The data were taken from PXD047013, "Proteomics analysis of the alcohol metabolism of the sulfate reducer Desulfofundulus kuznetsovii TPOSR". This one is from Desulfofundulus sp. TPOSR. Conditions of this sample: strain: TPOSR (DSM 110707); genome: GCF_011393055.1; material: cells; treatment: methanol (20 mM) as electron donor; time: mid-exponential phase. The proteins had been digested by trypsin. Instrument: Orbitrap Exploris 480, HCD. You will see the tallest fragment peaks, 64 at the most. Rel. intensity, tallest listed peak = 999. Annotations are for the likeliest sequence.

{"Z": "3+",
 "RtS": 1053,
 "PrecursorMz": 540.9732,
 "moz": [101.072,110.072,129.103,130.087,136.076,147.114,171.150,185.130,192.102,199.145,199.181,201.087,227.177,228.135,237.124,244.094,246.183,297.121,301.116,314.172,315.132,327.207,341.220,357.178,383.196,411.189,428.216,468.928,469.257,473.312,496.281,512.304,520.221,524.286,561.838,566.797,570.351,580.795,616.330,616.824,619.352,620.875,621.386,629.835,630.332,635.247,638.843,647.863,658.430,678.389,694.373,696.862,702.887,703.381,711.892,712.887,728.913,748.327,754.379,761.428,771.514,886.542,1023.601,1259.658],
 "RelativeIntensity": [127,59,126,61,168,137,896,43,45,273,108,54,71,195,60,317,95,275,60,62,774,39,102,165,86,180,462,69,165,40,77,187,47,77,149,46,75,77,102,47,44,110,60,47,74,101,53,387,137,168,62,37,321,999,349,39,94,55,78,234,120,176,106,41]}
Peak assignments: 147.114 -> y1; 246.183 -> y2; 473.312 -> y4; 658.430 -> y6; 771.514 -> y7; 886.542 -> y8; 1023.601 -> y9; 512.304 -> y9^2; 561.838 -> y10^2; 619.352 -> y11^2; 647.863 -> y12^2; 711.892 -> y13^2; 761.428 -> y14^2; 199.145 -> b2; 327.207 -> b3; 129.103 -> y1-18; 130.087 -> y1-17; 702.887 -> y13-18^2; 703.381 -> y13-17^2; 171.150 -> a2; 228.135 -> internal VQ; 301.116 -> internal QGD; 101.072 -> Q immonium; 110.072 -> H immonium
Top hit: VVQGDVHDIGKNLVK
Probability: 0.90
Other possibilities: none in contention
Mods: none
Monoisotopic mass: 1619.8995 Da
Mass error: -1.1 ppm
Matched intensity: 53%
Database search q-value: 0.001
Measured neutral mass: 1619.898 Da
Residues whose order the peaks leave open: G10-K11, N12-L13